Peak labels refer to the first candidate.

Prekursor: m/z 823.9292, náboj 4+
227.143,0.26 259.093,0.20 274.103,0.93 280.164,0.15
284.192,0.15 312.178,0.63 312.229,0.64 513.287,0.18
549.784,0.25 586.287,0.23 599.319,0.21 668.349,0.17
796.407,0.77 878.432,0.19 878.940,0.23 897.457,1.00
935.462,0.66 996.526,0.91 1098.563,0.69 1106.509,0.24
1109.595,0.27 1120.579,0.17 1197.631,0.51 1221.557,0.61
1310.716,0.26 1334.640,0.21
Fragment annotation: 312.178 is y2, 668.349 is y5, 796.407 is y7, 897.457 is y8, 996.526 is y9, 878.432 is y18 2+, 935.462 is y19 2+, 274.103 is b3, 586.287 is b6, 1098.563 is b11, 549.784 is b11 2+, 1197.631 is b12, 599.319 is b12 2+, 1310.716 is b13, 312.229 is VVL internal, 878.940 is y18 2+ M+1
Possible sequences:
1. TGDLAQGKPMVVLINGGSASASEIVTGALQDHR (highly likely)
PTMs: none; Chemical formula: C139H234N42O48S; Protein: Carboxyl-terminal protease (Pden_2508, A1B501); Residues the ladder does not order: T1-D3, L4-Q6, G7-V11, G16-I24, G27-A28, L29-D31, H32-R33

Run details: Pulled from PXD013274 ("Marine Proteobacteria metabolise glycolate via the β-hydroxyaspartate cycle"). The analysed material came from Paracoccus denitrificans PD1222. The sample: strain: PD1222; material: cells; time: mid-exponential phase; extract: SDS lysate, tryptic peptides (SP3). enzyme=trypsin. The spectra were recorded on Q Exactive.